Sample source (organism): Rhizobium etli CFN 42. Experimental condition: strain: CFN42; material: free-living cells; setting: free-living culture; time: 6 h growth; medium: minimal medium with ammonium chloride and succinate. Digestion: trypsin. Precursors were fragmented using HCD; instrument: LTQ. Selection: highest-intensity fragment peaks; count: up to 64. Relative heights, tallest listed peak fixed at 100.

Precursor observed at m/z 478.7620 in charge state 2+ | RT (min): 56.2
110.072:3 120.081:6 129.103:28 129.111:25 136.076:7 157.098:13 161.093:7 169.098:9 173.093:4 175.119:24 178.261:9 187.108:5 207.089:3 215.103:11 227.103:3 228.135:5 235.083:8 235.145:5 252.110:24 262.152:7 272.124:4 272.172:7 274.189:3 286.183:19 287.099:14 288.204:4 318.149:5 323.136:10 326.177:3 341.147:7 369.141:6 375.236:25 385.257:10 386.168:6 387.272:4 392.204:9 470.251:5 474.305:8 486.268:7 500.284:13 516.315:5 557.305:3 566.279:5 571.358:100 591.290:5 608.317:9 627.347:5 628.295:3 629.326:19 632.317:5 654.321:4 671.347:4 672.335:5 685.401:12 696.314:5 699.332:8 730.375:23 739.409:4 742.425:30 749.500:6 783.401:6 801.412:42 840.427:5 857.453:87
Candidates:
1) VN(deam)GNPVSIR, firm, 99%
Modifications: deamidation on N2 | Theoretical neutral mass: 955.5087 Da | Mass error: +0.8 ppm | Source protein: Probable sugar ABC transporter, ATP-binding protein (RHE_CH00188, Q2KDS4) | Location: 65-73 | Neutral mass: 955.509 Da | Stretches of unproven order: none
Peak annotations: 175.119 = y1, 187.108 = a2, 215.103 = b2, 272.124 = b3, 286.183 = y5++, 287.099 = int N(deam)GN, 288.204 = y2, 369.141 = b4-NH3, 375.236 = y3, 386.168 = b4, 470.251 = precursor-NH3++, 474.305 = y4, 571.358 = y5, 685.401 = y6, 742.425 = y7, 840.427 = y8-NH3, 857.453 = y8